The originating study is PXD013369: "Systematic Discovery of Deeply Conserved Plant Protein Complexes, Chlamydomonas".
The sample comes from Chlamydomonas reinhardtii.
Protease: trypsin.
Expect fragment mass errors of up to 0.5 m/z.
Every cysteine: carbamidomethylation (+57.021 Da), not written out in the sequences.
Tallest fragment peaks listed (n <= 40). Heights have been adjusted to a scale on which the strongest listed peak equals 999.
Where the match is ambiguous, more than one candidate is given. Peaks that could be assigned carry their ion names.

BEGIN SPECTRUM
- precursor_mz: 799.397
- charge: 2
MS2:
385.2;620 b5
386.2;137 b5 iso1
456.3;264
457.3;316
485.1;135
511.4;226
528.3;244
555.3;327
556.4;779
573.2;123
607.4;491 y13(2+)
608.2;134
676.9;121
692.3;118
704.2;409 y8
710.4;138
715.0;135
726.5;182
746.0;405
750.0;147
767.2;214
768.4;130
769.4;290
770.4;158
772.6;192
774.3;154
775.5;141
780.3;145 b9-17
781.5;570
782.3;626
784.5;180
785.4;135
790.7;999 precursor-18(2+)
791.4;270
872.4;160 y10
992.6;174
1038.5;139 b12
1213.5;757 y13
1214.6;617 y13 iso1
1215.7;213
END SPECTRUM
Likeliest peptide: GGGGRPPFAPSGPGSGSR - 90%
Mods: none
Monoisotopic mass: 1596.7757 Da
Source protein: Uncharacterized protein (CHLRE_06g254600v5, A0A2K3DM91)
Protein's organism: Chlamydomonas reinhardtii
Observed mass: 1596.779 Da